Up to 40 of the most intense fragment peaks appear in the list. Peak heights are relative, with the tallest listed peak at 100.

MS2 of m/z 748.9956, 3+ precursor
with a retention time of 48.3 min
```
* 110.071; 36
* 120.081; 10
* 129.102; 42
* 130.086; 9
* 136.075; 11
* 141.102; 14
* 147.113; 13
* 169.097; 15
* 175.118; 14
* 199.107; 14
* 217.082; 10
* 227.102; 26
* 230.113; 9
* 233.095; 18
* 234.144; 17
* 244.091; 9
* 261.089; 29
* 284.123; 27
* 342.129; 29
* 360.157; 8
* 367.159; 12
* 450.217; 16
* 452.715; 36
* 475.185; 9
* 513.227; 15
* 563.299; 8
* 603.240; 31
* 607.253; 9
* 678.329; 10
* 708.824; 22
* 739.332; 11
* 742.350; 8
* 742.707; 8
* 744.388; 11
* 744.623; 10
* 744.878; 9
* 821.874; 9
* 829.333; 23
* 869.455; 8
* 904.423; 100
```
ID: MEVDQPEPADTQPEDISESK (prob. 99%)
Modifications: none
Theoretical neutral mass: 2243.9740 Da
Share of listed intensity explained: 78%
Cleavages seen: 11 of 19
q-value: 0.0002
Taxon: Homo sapiens
Observed mass: 2243.965 Da
Residues whose order the peaks leave open: M1-E2, P6-E7, P8-Q12, P13-E14, S17-E18
Peaks accounted for: y(8) (904.423); y(1)-H2O (129.102); y(8)++ (452.715); b(5) (603.240); PED internal (342.129); b(2) (261.089); PAD internal (284.123); PE internal (227.102); b(7) (829.333); y(13)++ (708.824); a(2) (233.095); y(2) (234.144); y(4) (450.217); PA internal (169.097); PADTQ internal (513.227); PA-CO internal (141.102); PE-CO internal (199.107); y(1) (147.113); y(6) (678.329); DT internal (217.082); DQ internal (244.091); b(4) (475.185); y(15)++ (821.874); TQ internal (230.113); y(1)-NH3 (130.086); b(3) (360.157); y(5) (563.299)

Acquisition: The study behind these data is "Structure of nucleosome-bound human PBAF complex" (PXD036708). Sample: Homo sapiens. Sample conditions: strain: Expi293F; material: purified recombinant PBAF complex bound to acetylated nucleosome; treatment: DSS cross-linking with ADP-BeF3. The proteins had been digested by trypsin. The measurements used Q Exactive as the mass spectrometer and HCD for fragmentation.